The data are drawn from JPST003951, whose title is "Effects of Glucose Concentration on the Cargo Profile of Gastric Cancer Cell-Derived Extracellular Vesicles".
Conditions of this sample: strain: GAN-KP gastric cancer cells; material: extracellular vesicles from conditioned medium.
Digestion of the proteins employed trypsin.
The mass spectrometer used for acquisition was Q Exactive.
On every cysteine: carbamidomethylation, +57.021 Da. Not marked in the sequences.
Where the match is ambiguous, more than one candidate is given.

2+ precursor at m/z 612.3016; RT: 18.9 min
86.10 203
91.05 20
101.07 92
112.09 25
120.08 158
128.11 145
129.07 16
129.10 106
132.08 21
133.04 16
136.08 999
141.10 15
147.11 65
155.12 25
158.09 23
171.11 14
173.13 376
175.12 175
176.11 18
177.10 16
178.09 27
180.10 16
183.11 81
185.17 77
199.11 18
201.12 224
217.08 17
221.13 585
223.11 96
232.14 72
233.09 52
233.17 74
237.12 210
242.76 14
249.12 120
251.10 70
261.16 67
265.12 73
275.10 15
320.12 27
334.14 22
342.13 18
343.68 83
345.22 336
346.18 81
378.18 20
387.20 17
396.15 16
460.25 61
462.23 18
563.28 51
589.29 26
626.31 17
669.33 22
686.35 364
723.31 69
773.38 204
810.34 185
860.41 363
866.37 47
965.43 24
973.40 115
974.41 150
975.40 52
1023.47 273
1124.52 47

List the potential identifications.
VTYSSPEDGIR (99%)

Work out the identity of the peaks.
ion	m/z
imm(L/I)	86.10
imm(R-NH3)	112.09
imm(Y)	136.08
y1-NH3	158.09
GI internal	171.11
a2	173.13
y1	175.12
b2-H2O	183.11
b2	201.12
YS-CO internal	223.11
YS-H2O internal	233.09
TY-CO internal	237.12
YS internal	251.10
TY internal	265.12
PED internal	342.13
y6 2+	343.68
y3	345.22
b3-H2O	346.18
y7-H2O 2+	378.18
y7 2+	387.20
y4	460.25
y5	589.29
y6	686.35
y7	773.38
y8	860.41
y9	1023.47
y10	1124.52

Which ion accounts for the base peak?
m/z 136.08 is labelled imm(Y), which refers to the immonium ion of tyrosine.

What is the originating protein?
Fibronectin (Fn1, P11276), residues 1754 to 1764; the same sequence is also encoded elsewhere (other genes: 1).